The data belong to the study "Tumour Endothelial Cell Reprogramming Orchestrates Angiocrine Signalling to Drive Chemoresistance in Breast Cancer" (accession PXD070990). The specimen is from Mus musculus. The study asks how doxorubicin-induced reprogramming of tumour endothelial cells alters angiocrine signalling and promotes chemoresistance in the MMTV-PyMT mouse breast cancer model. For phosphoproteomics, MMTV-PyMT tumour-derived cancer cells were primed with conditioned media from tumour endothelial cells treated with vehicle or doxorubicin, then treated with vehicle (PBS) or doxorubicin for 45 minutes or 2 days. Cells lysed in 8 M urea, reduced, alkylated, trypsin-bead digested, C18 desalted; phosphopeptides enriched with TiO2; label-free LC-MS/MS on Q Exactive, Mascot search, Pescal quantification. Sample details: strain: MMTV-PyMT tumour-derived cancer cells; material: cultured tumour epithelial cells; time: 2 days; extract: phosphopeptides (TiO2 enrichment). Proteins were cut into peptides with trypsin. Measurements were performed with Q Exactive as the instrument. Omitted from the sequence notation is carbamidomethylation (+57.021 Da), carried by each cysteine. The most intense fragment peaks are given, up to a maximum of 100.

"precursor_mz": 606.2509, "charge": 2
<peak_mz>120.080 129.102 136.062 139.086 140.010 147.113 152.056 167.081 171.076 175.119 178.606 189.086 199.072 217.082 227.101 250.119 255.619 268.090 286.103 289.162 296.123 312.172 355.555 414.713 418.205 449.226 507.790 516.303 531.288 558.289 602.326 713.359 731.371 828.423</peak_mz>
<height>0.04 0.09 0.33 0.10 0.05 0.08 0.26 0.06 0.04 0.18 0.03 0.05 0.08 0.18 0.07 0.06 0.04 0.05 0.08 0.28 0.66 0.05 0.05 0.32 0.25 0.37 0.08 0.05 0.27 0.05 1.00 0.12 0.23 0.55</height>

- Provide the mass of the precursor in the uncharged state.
  It is 1210.487 Da, since (m/z − 1.00728) × 2 gives that value.

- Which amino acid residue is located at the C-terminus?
  Arginine, i.e. R.

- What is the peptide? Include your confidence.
  SES[+79.9663]PEALENR
Probability: 0.99
Not ruled out: none

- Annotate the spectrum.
  y5: 602.326
y7: 828.423
y8-H3PO4^2+: 449.226
y7^2+: 414.713
y2: 289.162
y4: 531.288
y3: 418.205
y6: 731.371
b2: 217.082
y1: 175.119
y6-H2O: 713.359
b2-H2O: 199.072
b3-H3PO4: 286.103
int. PE: 227.101
a2: 189.086

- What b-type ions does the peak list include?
  b2.

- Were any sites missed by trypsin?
  No missed sites.

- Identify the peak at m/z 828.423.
  Identity of m/z 828.423: y7 - the last 7 residues (PEALENR), charge 1+.